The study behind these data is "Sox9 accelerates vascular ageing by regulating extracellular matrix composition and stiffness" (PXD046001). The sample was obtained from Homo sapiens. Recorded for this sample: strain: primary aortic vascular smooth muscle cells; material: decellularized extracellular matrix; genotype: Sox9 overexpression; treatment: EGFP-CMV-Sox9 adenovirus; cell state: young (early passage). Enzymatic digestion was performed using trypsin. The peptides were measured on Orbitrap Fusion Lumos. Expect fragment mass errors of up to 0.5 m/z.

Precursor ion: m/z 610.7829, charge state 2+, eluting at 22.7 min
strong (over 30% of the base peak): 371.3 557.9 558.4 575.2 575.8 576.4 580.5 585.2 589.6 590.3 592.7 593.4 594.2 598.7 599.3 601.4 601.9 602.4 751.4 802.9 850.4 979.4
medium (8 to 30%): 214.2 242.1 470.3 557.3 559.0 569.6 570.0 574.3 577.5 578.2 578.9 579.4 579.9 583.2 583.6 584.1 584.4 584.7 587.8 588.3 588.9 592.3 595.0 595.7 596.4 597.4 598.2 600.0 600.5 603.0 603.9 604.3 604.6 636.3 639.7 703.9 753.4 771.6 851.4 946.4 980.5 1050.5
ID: (cam)-IAEVDC(cam)TAER
Assignment confidence: moderate, 80%
Other candidates: none
Neutral mass: 1219.551 Da
Identified fragments: 214.2 (a2); 242.1 (b2); 371.3 (b3); 470.3 (b4); 557.3 (a5); 585.2 (b5); 601.9 (precursor-H2O++); 636.3 (y5); 751.4 (y6); 850.4 (y7); 851.4 (y7 13C); 979.4 (y8); 980.5 (y8 13C); 1050.5 (y9)